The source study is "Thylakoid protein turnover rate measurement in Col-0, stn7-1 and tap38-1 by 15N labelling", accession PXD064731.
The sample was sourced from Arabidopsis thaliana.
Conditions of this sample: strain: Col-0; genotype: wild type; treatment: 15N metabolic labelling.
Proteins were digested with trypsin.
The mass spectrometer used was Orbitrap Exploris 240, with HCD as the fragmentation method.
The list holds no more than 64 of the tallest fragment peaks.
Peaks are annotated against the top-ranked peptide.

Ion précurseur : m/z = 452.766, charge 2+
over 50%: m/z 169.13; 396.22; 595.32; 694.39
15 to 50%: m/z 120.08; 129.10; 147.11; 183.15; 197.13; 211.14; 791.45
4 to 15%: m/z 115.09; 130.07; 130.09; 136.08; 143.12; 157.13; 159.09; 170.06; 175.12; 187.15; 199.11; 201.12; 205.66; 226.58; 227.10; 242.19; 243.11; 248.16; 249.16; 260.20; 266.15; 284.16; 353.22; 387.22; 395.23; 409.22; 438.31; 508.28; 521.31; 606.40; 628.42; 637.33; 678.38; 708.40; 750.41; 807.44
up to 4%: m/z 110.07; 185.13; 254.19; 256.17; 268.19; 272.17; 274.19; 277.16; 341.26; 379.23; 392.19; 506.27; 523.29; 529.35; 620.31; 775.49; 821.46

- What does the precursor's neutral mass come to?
  M = (m/z − 1.00728) × 2 = 903.517 Da.

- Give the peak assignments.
  * 175.12 = y1 +R
* 409.22 = y3 +SF
* 508.28 = y4 +V
* 595.32 = y5 +S
* 694.39 = y6 +V
* 791.45 = y7 +P
* 396.22 = y7²⁺
* 211.14 = b2 +LP
* 392.19 = y3-NH3
* 387.22 = y7-H2O²⁺
* 379.23 = b4-H2O
* 183.15 = a2
* 169.13 = PV-CO internal
* 197.13 = PV internal
* 266.15 = PVS-H2O internal
* 284.16 = PVS internal
* 120.08 = imm. F

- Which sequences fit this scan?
  LPVSVSFR
Conf.: 0.99
Alternatives: none
Likely also present: LKVPPALNQFTK (3+), giving y1 147.11, b2 242.19, y2 248.16, b3 341.26, y3 395.23, b4 438.31, y4 523.29, b6 606.40, y5 637.33, y6 750.41, y7 821.46